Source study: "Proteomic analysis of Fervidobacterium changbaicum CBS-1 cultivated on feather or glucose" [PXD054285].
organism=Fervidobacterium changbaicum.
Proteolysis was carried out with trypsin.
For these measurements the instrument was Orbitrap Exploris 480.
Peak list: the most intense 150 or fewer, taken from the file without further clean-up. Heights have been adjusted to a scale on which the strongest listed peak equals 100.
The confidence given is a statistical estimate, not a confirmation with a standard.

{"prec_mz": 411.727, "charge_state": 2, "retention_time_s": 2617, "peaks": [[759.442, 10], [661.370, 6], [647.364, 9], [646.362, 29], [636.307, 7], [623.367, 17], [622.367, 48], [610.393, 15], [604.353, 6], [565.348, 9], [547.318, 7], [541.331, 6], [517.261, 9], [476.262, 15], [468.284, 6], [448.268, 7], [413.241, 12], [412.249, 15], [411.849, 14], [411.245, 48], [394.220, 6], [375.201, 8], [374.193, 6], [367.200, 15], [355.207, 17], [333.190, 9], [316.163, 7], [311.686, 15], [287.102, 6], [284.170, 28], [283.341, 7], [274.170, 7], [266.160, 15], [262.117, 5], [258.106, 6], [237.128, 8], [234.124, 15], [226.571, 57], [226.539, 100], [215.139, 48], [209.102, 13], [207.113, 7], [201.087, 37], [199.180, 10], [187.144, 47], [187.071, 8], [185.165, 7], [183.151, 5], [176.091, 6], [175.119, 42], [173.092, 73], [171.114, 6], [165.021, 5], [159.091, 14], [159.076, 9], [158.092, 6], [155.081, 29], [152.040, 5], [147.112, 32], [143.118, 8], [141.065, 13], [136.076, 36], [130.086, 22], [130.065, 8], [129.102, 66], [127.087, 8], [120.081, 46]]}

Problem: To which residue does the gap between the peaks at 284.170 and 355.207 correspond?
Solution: The gap equals 71.037 and corresponds to alanine (A), which has a residue mass of 71.037.

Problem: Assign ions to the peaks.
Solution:
147.112,y1 +K
284.170,y2 +H
355.207,y3 +A
468.284,y4 +L
565.348,y5 +P
622.367,y6 +G
311.686,y6 2+
201.087,b2 +AE
258.106,b3 +G
129.102,y1-H2O
130.086,y1-NH3
266.160,y2-H2O
367.200,y7-H2O 2+
173.092,a2
623.367,y6 13C

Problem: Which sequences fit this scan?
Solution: {"AEGPLAHK": "99%"}

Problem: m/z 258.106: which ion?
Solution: m/z 258.106 is labelled b3, which refers to the first 3 residues (AEG), charge 1+.